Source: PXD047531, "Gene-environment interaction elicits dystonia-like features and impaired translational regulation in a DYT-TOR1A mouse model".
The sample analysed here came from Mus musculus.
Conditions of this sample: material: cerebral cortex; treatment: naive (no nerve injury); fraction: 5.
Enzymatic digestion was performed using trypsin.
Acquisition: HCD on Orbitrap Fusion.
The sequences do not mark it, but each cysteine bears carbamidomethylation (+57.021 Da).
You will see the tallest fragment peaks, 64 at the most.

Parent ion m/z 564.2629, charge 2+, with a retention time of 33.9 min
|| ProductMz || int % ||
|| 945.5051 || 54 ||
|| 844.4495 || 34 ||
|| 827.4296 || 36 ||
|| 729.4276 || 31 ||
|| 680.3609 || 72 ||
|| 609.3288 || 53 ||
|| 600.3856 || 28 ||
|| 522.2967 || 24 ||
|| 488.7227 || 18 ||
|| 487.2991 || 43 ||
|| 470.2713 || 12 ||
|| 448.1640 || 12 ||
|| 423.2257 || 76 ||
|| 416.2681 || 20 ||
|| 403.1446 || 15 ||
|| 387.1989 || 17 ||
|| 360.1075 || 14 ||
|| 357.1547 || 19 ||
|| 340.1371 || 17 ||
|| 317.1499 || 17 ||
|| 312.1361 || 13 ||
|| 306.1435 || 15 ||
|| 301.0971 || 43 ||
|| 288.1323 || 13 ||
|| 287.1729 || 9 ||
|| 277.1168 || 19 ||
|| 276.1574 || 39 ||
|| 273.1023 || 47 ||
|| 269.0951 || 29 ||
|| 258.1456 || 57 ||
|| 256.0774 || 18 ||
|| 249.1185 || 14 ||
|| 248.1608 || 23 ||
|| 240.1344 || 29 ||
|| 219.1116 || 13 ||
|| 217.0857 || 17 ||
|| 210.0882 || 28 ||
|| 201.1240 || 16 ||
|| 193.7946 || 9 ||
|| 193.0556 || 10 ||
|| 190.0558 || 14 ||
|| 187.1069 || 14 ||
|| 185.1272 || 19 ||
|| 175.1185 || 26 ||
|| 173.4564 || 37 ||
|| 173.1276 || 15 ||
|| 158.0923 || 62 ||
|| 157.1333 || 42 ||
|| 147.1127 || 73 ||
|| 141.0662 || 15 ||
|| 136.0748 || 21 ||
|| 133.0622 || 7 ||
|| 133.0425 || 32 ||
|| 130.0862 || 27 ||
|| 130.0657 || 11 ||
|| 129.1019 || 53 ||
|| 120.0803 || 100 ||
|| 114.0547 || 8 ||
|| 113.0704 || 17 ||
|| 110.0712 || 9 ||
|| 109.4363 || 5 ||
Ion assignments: 147.1127 y1 +K, 276.1574 y2 +E, 423.2257 y3 +F, 522.2967 y4 +V, 609.3288 y5 +S, 680.3609 y6 +A, 827.4296 y7 +F, 141.0662 b1 +(+26.02)-N, 301.0971 b2 +C, 448.1640 b3 +F, 129.1019 y1-18, 130.0862 y1-17, 258.1456 y2-18, 113.0704 a1, 273.1023 a2, 187.1069 SV internal, 219.1116 FA internal, 277.1168 FE internal, 288.1323 FAS-18 internal, 306.1435 FAS internal, 120.0803 F immonium, 133.0425 C(cam) immonium
Sequences that fit:
1. (+26.02)-NCFASVFEK: probable
Mods: an acetaldehyde adduct on the N-terminus
Theoretical neutral mass: 1126.5117 Da
Error: -0.4 ppm
Bond coverage: 8 of 8
From protein: Actin-related protein 2/3 complex subunit 2 (Arpc2, Q9CVB6)
Position in protein: 119-127
Taxon: Mus musculus
Neutral mass: 1126.511 Da
Residues the ladder does not order: none